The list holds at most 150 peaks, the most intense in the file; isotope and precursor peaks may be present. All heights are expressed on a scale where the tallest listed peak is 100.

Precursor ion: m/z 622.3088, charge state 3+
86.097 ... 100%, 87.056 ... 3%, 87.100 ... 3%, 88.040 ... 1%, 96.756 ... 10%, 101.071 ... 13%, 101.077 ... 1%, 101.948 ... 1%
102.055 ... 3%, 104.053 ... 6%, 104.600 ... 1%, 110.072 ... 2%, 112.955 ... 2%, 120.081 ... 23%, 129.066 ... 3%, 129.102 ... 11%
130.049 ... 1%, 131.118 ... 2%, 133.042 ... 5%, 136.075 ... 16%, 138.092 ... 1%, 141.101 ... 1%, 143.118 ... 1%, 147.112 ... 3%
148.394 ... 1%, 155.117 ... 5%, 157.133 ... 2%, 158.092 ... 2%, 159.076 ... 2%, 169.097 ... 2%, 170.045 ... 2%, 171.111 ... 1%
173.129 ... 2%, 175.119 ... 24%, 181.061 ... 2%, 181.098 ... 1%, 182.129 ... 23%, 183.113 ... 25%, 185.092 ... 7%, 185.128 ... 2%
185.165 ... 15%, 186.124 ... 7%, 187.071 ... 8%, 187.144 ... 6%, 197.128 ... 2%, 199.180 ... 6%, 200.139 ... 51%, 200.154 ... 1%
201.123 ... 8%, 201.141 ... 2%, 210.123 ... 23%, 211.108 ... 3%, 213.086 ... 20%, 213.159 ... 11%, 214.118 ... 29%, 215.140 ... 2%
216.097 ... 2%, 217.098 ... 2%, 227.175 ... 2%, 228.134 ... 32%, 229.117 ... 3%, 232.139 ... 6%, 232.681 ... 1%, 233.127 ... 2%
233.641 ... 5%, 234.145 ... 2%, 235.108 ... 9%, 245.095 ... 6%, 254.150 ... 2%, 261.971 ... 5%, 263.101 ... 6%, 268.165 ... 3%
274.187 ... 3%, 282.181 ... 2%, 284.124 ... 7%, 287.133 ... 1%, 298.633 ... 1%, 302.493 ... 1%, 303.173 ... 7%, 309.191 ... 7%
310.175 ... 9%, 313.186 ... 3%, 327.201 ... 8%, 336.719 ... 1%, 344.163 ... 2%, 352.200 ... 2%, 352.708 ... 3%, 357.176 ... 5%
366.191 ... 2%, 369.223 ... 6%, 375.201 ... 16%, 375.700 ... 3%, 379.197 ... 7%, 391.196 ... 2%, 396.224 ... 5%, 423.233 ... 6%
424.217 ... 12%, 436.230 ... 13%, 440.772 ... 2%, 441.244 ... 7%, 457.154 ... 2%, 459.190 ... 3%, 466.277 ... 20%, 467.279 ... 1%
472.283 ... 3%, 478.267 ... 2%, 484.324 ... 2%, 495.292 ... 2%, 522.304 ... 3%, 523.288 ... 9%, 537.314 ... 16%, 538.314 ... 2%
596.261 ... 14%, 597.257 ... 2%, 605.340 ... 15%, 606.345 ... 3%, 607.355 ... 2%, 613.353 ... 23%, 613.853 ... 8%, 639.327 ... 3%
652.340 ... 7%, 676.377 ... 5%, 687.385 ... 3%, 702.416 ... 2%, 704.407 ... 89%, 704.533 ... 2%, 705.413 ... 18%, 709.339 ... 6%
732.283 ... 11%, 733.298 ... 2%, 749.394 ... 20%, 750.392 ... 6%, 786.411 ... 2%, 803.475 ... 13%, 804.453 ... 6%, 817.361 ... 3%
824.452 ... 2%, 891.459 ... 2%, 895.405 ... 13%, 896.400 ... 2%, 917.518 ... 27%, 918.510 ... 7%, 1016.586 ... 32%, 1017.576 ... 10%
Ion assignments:
  175.119 y1 +R
  369.223 y3 +PP
  466.277 y4 +P
  233.641 y4++
  537.314 y5 +A
  652.340 y6 +D
  749.394 y7 +P
  375.201 y7++
  159.076 b2 +AS
  158.092 y1-NH3
  352.200 y3-NH3
  366.191 y7-H2O++
  423.233 y8-NH3++
  254.150 b3-H2O
  284.124 int(PDA)
  344.163 int(PM[+15.9949]V)
  459.190 int(PM[+15.9949]VD)
  86.097 L/I immonium
  88.040 D immonium
  104.053 M immonium
  87.100 L/I immonium M+1
  234.145 y4++ M+1
  375.700 y7++ M+1
  467.279 y4 M+1
  538.314 y5 M+1
  750.392 y7 M+1
Top candidate: ASIPM[+15.9949]VDTGDIPDAPPPR
Reliability: highly likely, 90%
Could also be: -
Modified residues: oxidation on M5 | Elemental formula: C80H129N21O28S | Calculated monoisotopic mass: 1863.9037 Da | Error: +0.5 ppm | Matched intensity: 23% | Cleavages seen: 7 of 17 | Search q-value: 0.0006 | Protein match: V-type proton ATPase subunit a (TRIADDRAFT_63669, B3RPL7) | Residues: 75-92 | Precursor neutral mass: 1863.905 Da
Probable co-eluting peptide: QVVNVPSFVVR/2 at m/z 622.36, with b2 228.134, y2 274.187, b3 327.201, b4 441.244, y5 607.355, y6 704.407, y7 803.475, y8 917.518, y9 1016.586

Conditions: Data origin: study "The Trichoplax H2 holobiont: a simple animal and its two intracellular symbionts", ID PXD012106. Species: Trichoplax sp. H2. Sample conditions: material: whole animals. The digestion used trypsin. The instrument was Q Exactive, and the fragmentation method was HCD.